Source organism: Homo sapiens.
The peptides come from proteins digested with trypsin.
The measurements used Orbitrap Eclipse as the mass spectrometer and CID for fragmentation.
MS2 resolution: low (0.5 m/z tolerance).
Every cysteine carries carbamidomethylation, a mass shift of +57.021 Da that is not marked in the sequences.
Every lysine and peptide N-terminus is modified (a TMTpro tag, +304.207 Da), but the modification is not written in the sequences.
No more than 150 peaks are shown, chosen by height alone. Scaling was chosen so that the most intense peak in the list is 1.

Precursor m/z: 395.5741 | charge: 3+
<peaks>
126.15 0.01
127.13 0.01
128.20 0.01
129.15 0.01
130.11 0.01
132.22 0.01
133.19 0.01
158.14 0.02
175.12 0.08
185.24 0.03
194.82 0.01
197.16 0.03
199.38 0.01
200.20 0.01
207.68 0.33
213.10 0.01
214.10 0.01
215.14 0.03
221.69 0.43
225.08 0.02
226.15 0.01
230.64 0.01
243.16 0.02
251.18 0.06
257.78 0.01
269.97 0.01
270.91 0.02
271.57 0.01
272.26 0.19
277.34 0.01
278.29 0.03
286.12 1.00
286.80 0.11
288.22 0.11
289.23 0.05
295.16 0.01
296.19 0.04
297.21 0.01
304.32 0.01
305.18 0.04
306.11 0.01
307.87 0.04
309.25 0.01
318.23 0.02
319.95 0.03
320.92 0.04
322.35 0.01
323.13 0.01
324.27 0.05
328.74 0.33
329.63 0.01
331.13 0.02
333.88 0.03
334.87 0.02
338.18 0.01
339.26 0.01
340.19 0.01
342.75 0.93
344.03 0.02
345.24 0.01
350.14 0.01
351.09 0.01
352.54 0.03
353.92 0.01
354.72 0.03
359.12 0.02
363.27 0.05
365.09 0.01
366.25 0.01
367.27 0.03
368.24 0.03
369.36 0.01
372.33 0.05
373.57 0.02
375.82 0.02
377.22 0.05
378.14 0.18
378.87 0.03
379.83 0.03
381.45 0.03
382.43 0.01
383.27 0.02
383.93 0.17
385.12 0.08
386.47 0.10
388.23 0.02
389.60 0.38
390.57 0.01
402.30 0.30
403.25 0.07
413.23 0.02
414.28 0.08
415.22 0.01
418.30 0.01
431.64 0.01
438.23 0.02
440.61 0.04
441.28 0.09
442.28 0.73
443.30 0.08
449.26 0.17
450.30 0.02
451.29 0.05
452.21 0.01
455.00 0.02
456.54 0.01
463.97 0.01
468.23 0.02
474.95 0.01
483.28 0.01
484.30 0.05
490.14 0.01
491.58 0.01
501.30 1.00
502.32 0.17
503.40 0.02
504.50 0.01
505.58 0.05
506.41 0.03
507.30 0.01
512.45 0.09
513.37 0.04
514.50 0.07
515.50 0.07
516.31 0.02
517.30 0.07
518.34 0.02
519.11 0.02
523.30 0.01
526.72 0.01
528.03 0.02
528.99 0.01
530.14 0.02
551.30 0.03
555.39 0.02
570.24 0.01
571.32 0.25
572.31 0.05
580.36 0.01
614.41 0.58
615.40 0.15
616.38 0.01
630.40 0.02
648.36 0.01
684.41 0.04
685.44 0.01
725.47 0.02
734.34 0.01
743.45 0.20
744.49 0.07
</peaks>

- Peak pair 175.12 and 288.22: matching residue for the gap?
  That is a gap of 113.10, so it matches leucine or isoleucine (L/I) (residue mass 113.08).

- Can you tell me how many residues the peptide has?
  7 residues.

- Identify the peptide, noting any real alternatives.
  HELVNIR, probability 99%

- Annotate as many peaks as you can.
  [(501.30, "y4"), (286.12, "b2++"), (342.75, "b3++"), (442.28, "b1"), (614.41, "y5"), (221.69, "b1++"), (389.60, "precursor-H2O+++"), (402.30, "y3"), (571.32, "b2"), (743.45, "y6"), (449.26, "b5++"), (502.32, "y4 isotope"), (615.40, "y5 isotope"), (288.22, "y2"), (175.12, "y1"), (443.30, "b1 isotope"), (414.28, "a1"), (744.49, "y6 isotope"), (403.25, "y3 isotope"), (251.18, "y4++"), (572.31, "b2 isotope"), (684.41, "b3"), (685.44, "b3 isotope")]